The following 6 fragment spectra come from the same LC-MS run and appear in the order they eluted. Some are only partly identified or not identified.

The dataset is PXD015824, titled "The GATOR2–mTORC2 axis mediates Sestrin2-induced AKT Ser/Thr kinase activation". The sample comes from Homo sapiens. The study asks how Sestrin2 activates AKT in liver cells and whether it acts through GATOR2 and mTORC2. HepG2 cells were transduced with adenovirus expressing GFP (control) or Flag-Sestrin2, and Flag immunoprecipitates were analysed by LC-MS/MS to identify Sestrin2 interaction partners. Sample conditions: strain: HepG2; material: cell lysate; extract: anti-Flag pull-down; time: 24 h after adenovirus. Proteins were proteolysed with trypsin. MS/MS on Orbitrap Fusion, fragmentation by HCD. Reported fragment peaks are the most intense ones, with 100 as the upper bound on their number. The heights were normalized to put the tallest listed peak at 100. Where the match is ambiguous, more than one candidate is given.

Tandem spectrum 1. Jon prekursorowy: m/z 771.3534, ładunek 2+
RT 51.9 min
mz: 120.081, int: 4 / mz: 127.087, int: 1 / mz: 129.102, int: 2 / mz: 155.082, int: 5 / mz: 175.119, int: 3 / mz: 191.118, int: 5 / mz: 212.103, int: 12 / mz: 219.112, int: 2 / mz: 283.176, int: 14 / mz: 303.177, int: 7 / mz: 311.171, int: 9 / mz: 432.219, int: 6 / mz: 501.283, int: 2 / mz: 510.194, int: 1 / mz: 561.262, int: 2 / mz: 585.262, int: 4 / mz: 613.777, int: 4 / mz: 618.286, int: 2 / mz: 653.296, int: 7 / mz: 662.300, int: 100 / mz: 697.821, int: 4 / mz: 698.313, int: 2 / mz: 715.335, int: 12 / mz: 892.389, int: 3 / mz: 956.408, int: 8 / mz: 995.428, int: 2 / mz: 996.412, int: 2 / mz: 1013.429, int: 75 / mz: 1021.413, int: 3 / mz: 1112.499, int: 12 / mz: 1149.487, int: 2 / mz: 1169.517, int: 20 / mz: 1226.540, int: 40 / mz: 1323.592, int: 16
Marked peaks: 175.119 (y1 +R); 303.177 (y2 +Q); 432.219 (y3 +E); 561.262 (y4 +E); 618.286 (y5 +G); 715.335 (y6 +P); 956.408 (y9 +D(-18.01)SG); 1013.429 (y10 +G); 1112.499 (y11 +V); 1169.517 (y12 +G); 585.262 (y12++); 1226.540 (y13 +G); 613.777 (y13++); 1323.592 (y14 +P); 662.300 (y14++); 697.821 (y15++ +A); 219.112 (b2 +FA); 698.313 (y6-NH3); 995.428 (y10-H2O); 996.412 (y10-NH3); 653.296 (y14-H2O++); 191.118 (a2); 127.087 (internal PG-CO); 155.082 (internal PG); 212.103 (internal PGG); 311.171 (internal PGGV); 120.081 (immonium F)
ID: FAPGGVGD(-18.01)SGPGEEQR
Match probability: 0.60
Other contenders: FAPGGVGDS(-18.01)GPGEEQR (confidence 0.30)
The site of the modification is ambiguous.
Source protein: Sestrin-2 (SESN2, P58004); Location: 18-33

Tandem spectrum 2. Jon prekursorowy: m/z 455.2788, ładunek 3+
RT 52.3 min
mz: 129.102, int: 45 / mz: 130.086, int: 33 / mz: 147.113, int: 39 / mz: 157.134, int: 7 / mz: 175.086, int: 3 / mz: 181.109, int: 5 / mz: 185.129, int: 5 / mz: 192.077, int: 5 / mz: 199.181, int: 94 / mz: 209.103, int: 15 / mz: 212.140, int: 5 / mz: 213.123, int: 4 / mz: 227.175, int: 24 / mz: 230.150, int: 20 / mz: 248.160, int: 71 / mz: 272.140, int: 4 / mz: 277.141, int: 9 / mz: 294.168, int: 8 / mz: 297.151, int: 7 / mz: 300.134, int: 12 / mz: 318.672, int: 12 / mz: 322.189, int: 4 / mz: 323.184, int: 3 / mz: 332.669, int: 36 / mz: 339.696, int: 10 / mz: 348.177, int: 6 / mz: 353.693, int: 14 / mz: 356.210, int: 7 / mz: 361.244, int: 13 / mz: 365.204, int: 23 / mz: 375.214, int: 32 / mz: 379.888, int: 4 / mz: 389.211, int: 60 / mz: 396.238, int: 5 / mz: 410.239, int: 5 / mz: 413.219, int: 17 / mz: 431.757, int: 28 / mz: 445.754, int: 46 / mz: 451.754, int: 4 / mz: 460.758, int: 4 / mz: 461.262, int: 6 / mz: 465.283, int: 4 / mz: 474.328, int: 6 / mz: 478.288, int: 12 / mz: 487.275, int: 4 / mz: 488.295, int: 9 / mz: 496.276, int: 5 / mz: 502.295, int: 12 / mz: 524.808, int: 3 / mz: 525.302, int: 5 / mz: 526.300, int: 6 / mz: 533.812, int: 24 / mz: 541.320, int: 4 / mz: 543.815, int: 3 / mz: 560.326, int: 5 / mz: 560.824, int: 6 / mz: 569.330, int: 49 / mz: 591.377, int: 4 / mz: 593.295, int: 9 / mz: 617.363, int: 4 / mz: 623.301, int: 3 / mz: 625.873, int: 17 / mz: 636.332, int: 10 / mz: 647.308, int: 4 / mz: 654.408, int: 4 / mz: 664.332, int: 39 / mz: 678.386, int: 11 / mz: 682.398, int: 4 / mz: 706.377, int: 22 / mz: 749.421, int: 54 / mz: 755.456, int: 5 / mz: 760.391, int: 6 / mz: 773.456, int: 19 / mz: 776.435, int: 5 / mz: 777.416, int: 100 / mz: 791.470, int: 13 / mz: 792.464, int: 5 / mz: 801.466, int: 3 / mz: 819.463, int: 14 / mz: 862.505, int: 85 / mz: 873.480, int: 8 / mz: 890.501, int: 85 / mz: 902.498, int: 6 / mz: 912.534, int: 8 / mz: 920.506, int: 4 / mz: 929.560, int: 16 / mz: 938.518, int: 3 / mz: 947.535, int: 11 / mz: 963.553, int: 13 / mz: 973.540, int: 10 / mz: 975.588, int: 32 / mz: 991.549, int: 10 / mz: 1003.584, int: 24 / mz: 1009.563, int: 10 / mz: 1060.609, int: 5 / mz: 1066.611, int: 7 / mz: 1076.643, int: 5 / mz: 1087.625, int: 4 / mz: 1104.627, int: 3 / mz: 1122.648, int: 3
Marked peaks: 147.113 (y1 +K); 248.160 (y2 +T); 361.244 (y3 +I); 474.328 (y4 +L); 773.456 (y6 +PW(+15.99)); 929.560 (y7 +R); 465.283 (y7++); 1066.611 (y8 +H); 533.812 (y8++); 356.210 (y8+++); 569.330 (y9++ +A); 379.888 (y9+++); 625.873 (y10++ +L); 227.175 (b2 +LL); 591.377 (b5 +AHR); 890.501 (b7 +PW(+15.99)); 445.754 (b7++); 1003.584 (b8 +L); 502.295 (b8++); 129.102 (y1-H2O); 130.086 (y1-NH3); 230.150 (y2-H2O); 912.534 (y7-NH3); 524.808 (y8-H2O++); 525.302 (y8-NH3++); 560.326 (y9-H2O++); 617.363 (y10-NH3++); 873.480 (b7-NH3); 199.181 (a2); 862.505 (a7); 975.588 (a8); 157.134 (internal LA-CO); 181.109 (internal AH-CO); 185.129 (internal LA); 209.103 (internal AH); 272.140 (internal PW(+15.99)-CO); 294.168 (internal HR); 300.134 (internal PW(+15.99)); 322.189 (internal LAH); 365.204 (internal AHR); 413.219 (internal PW(+15.99)L); 478.288 (internal LAHR); 526.300 (internal PW(+15.99)LI); 593.295 (internal HRPW(+15.99)); 560.824 (y9-H2O++ isotope)
ID: LLAHRPW(+15.99)LITK
Match probability: 0.55
Other contenders: LLAHRP(+15.99)WLITK (confidence 0.20); something unlisted (confidence 0.25)
The site of the modification is ambiguous.

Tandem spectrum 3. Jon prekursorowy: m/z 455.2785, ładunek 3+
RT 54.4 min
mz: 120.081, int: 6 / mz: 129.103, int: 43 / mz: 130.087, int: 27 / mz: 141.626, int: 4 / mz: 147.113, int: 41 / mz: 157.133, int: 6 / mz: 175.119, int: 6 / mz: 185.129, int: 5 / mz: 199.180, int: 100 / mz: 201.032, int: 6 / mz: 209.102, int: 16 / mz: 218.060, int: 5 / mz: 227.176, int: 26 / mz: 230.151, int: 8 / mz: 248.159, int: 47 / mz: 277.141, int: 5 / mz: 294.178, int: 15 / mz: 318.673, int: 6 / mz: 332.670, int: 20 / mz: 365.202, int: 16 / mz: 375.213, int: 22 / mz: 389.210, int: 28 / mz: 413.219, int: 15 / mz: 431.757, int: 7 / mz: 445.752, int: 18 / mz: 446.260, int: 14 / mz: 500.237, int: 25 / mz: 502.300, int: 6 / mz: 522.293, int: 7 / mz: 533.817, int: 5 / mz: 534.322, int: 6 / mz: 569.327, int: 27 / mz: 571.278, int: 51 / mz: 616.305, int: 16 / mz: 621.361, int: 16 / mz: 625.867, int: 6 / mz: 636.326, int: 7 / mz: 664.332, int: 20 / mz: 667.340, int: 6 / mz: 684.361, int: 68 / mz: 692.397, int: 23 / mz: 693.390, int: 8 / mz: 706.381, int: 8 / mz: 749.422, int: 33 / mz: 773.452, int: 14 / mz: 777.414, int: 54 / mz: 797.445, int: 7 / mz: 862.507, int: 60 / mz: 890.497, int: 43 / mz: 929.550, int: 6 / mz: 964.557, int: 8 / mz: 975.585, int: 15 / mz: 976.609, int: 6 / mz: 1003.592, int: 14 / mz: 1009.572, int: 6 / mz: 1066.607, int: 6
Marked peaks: 147.113 (y1 +K); 248.159 (y2 +T); 773.452 (y6); 929.550 (y7 +R); 1066.607 (y8 +H); 533.817 (y8++); 569.327 (y9++ +A); 625.867 (y10++ +L); 227.176 (b2 +LL); 890.497 (b7); 445.752 (b7++); 1003.592 (b8 +L); 502.300 (b8++); 129.103 (y1-H2O); 130.087 (y1-NH3); 230.151 (y2-H2O); 199.180 (a2); 862.507 (a7); 975.585 (a8); 365.202 (internal AHR); 413.219 (internal PW(+15.99)L); 534.322 (y8++ isotope)
ID: LLAHRPW(+15.99)LITK
Match probability: 0.55
Other contenders: LLAHRP(+15.99)WLITK (confidence 0.20); something unlisted (confidence 0.25)
The site of the modification is ambiguous.

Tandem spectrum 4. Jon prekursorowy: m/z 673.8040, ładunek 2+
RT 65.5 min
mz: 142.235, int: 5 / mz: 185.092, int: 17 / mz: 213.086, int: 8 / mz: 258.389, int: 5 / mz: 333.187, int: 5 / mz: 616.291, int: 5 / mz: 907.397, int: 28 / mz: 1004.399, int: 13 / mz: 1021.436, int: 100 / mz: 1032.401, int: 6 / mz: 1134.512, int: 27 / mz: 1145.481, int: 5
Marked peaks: 333.187 (y3 +SAR); 907.397 (y9); 1021.436 (y10 +N); 1134.512 (y11 +L); 616.291 (y12++ +P); 213.086 (b2 +DP); 1004.399 (y10-NH3); 185.092 (a2)
ID: DPLNN(-17.03)SGGFESAR
Match probability: 0.35
Other contenders: something unlisted (confidence 0.65)

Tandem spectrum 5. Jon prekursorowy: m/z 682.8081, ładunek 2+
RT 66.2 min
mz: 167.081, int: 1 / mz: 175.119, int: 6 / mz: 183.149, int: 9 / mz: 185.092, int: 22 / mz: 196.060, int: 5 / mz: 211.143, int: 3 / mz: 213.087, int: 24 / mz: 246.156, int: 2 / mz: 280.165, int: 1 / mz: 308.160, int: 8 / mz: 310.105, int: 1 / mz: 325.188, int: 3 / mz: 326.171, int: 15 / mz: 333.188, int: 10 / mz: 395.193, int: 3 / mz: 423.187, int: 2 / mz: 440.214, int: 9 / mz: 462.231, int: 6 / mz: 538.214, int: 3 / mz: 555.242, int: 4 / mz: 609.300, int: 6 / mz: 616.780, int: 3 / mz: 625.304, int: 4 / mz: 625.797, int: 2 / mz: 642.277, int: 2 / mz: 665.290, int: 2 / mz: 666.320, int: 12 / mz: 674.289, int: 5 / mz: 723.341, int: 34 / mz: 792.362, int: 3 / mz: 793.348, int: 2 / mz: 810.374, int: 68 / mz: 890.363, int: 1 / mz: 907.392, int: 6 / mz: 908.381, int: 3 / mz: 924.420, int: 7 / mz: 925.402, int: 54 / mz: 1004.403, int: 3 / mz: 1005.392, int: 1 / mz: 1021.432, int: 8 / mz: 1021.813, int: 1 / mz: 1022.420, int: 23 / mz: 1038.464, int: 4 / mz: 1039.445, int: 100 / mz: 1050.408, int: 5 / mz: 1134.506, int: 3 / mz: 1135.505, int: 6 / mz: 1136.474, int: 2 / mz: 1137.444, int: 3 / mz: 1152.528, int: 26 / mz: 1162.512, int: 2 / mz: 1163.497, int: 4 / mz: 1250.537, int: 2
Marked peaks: 175.119 (y1 +R); 246.156 (y2 +A); 333.188 (y3 +S); 462.231 (y4 +E); 609.300 (y5 +F); 666.320 (y6 +G); 723.341 (y7 +G); 810.374 (y8 +S); 925.402 (y9 +N(+0.98)); 1039.445 (y10 +N); 1152.528 (y11 +L); 213.087 (b2 +DP); 326.171 (b3 +L); 440.214 (b4 +N); 555.242 (b5 +N(+0.98)); 642.277 (b6 +S); 792.362 (y8-H2O); 793.348 (y8-NH3); 907.392 (y9-H2O); 908.381 (y9-NH3); 1021.432 (y10-H2O); 1022.420 (y10-NH3); 1135.505 (y11-NH3); 616.780 (y12-NH3++); 308.160 (b3-H2O); 423.187 (b4-NH3); 538.214 (b5-NH3); 185.092 (a2); 674.289 (prec-NH3++); 183.149 (internal PL-CO); 211.143 (internal PL); 325.188 (internal PLN)
ID: DPLNN(+0.98)SGGFESAR
Match probability: 0.99
Source protein: Sestrin-2 (SESN2, P58004); Location: 244-256

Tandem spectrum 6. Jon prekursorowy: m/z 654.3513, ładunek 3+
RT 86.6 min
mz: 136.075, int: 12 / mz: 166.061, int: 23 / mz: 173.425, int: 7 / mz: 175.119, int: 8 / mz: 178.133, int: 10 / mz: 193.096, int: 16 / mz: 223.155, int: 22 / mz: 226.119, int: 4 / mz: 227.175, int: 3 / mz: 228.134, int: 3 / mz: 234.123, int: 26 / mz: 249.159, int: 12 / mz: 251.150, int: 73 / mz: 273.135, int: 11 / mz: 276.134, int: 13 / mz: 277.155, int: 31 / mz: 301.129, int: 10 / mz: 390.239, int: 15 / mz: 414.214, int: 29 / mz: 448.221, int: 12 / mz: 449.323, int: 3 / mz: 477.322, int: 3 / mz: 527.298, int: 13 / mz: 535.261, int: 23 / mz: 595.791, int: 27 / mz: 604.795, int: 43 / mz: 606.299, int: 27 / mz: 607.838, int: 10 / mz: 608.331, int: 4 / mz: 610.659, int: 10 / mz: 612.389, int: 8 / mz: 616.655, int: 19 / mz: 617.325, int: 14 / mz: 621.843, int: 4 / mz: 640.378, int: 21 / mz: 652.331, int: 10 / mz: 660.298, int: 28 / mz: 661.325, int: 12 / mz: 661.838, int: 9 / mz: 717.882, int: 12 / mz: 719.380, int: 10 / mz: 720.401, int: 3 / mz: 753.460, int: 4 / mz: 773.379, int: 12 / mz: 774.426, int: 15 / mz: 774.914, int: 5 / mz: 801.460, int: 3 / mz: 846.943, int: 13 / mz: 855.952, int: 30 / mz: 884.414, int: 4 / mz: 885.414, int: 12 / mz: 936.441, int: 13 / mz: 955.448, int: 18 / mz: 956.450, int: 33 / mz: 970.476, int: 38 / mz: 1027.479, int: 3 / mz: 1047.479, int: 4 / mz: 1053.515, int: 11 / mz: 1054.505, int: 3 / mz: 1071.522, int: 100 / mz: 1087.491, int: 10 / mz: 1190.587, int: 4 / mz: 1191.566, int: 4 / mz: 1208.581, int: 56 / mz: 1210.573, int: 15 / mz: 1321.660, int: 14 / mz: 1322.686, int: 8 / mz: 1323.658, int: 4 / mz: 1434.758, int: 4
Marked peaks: 175.119 (y1 +R); 535.261 (y4 +SSW); 606.299 (y5 +A); 719.380 (y6 +L); 970.476 (y9 +D(-18.01)GP); 1071.522 (y10 +T); 1208.581 (y11 +H); 604.795 (y11++); 1321.660 (y12 +L); 1434.758 (y13 +L); 717.882 (y13++); 774.426 (y14++ +L); 855.952 (y15++ +Y); 616.655 (y16+++ +H); 251.150 (b2 +LH); 414.214 (b3 +Y); 527.298 (b4 +L); 640.378 (b5 +L); 753.460 (b6 +L); 621.843 (b11++); 1053.515 (y10-H2O); 1054.505 (y10-NH3); 1190.587 (y11-H2O); 1191.566 (y11-NH3); 595.791 (y11-H2O++); 652.331 (y12-H2O++); 846.943 (y15-H2O++); 223.155 (a2); 612.389 (a5); 227.175 (internal LL); 249.159 (internal YL-CO); 273.135 (internal HY-CO); 277.155 (internal YL); 301.129 (internal HY); 390.239 (internal YLL); 477.322 (internal LLLH); 136.075 (immonium Y)
ID: LHYLLLHTD(-18.01)GPLASSWR
Match probability: 0.85
Other contenders: something unlisted (confidence 0.15)
Source protein: Sestrin-2 (SESN2, P58004); Location: 96-112